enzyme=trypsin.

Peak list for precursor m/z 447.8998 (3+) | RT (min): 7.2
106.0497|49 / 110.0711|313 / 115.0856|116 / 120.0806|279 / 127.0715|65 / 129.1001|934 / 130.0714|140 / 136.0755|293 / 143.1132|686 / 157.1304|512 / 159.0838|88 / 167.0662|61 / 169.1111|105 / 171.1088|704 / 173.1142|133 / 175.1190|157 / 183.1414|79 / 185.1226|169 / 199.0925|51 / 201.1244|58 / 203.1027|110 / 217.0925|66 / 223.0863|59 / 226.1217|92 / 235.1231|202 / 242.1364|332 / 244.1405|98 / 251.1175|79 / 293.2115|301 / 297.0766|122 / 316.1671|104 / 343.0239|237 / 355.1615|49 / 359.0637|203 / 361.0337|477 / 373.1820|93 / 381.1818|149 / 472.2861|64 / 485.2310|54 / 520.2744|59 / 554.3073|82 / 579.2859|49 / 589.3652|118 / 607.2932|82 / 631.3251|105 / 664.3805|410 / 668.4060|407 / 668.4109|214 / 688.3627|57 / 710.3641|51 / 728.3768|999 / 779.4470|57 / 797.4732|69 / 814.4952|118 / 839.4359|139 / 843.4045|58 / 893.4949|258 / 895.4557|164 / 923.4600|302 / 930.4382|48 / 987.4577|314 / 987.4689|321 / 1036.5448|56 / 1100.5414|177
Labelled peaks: 381.1818 y3 +SM[+15.9949]K | 631.3251 y5 +HI | 316.1671 y5^2 | 728.3768 y6 +P | 843.4045 y7 +D | 930.4382 y8 +S | 987.4577 y9 +G | 1100.5414 y10 +L | 664.3805 y6-CH4SO | 710.3641 y6-H2O | 923.4600 y9-CH4SO | 485.2310 y9-H2O^2 | 1036.5448 y10-CH4SO | 110.0711 immonium H
Potential peptides:
1) VAALGSDPHISM[+15.9949]K - 99%
Mods: oxidation on M12 | Theoretical neutral mass: 1340.6758 Da | Error: +1.3 ppm | Backbone bonds with an ion: 7 of 12 | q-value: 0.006 | Precursor neutral mass: 1340.678 Da